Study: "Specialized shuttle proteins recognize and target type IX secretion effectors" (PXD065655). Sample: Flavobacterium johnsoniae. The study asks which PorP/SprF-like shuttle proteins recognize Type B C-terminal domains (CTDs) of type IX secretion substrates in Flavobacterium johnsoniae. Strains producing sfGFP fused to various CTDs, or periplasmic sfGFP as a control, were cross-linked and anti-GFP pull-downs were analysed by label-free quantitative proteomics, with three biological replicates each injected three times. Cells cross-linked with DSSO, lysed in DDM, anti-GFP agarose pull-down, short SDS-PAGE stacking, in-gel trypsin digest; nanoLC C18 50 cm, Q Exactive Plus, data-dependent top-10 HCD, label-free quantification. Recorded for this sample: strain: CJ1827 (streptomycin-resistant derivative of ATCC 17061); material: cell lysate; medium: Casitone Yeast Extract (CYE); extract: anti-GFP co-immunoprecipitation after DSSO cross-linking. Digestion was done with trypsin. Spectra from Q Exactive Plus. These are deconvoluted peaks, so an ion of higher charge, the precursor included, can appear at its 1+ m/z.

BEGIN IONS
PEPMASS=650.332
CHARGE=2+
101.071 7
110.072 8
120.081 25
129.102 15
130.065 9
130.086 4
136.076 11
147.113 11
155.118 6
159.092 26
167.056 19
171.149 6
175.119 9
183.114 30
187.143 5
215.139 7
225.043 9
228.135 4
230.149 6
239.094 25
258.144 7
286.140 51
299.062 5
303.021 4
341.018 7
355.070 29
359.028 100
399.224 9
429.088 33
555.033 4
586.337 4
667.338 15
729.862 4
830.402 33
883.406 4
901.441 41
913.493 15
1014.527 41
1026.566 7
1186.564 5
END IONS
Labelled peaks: y1 +R (175.119), y5 (667.338), y6 +Y (830.402), y7 +A (901.441), y8 +L (1014.527), y9 +D[Carbamidomethyl] (1186.564), b2 +LD[Carbamidomethyl] (286.140), b3 +L (399.224), a2 (258.144), immonium Y (136.076)
Candidate sequences: {"LD[Carbamidomethyl]LAYSYLER": "65%", "[Carbamidomethyl]-LDLAYSYLER": "10%"}
These differ only in where the modification sits.
Measured neutral mass: 1298.649 Da